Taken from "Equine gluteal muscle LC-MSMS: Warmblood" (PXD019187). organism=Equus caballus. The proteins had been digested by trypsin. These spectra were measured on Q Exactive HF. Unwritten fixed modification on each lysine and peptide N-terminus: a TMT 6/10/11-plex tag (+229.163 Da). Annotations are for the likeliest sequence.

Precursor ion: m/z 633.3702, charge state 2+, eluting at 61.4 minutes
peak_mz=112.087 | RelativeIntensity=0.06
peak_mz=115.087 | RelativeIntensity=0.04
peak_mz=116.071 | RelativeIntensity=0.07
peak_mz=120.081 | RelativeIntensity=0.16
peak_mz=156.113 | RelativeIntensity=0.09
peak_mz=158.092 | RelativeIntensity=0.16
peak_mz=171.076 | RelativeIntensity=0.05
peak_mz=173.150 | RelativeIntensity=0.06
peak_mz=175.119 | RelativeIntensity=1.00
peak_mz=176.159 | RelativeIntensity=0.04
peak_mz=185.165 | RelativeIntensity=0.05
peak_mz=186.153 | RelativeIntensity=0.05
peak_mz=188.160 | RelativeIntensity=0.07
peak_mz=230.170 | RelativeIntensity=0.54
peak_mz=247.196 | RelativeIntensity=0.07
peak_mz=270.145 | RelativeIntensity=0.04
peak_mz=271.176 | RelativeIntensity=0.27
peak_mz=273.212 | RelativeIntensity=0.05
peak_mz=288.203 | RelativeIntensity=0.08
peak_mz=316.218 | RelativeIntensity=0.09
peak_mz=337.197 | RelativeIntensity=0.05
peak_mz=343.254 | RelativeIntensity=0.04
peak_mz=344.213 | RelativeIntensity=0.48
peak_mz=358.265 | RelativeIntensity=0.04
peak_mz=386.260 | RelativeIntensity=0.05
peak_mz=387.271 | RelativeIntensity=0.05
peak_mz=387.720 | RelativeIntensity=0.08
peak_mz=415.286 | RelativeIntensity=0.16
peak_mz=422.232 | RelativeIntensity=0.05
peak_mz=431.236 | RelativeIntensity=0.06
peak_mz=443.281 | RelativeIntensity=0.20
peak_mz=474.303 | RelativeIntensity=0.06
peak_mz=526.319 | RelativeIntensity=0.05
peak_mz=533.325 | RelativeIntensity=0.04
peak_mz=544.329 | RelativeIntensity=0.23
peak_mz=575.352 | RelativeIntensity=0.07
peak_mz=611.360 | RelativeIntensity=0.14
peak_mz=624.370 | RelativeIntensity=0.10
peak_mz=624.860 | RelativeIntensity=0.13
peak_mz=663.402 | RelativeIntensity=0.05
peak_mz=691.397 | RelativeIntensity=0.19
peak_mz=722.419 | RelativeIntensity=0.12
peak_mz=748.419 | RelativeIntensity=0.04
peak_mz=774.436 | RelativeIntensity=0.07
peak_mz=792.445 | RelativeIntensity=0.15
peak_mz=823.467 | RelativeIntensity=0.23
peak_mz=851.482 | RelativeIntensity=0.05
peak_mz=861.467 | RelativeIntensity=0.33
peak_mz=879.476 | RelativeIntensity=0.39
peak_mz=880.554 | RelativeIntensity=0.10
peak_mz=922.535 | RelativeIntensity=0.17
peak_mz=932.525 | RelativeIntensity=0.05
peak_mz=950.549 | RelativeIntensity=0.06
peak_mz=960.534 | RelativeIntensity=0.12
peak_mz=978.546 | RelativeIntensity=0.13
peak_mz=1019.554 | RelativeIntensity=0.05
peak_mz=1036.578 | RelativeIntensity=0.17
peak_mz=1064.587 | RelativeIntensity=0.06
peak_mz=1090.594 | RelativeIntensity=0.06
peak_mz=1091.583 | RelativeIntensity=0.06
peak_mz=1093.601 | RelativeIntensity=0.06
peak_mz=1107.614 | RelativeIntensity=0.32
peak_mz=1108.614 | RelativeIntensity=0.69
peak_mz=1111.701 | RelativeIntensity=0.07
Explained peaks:
| m/z | ion |
|---|---|
| 175.12 | y1 |
| 288.20 | y2 |
| 387.27 | y3 |
| 474.30 | y4 |
| 575.35 | y5 |
| 722.42 | y6 |
| 823.47 | y7 |
| 922.54 | y8 |
| 344.21 | b1 |
| 443.28 | b2 |
| 544.33 | b3 |
| 691.40 | b4 |
| 792.45 | b5 |
| 879.48 | b6 |
| 978.55 | b7 |
| 158.09 | y1-NH3 |
| 271.18 | y2-NH3 |
| 526.32 | b3-H2O |
| 774.44 | b5-H2O |
| 861.47 | b6-H2O |
| 960.53 | b7-H2O |
| 316.22 | a1 |
| 415.29 | a2 |
| 663.40 | a4 |
| 851.48 | a6 |
| 950.55 | a7 |
| 624.37 | parent-H2O^2 |
| 624.86 | parent-NH3^2 |
| 112.09 | imm(R-NH3) |
| 120.08 | imm(F) |
| 230.17 | whole tag |
Proposed peptide: NVTFTSVIR
Est. probability: 99%
Could also be: none
Modified residues: only the fixed ones | Intensity explained: 67% | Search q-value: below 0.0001 | Source protein: Titin (TTN, A0A5F5PKC5) | Protein positions: 5768-5776 | Protein's organism: Equus caballus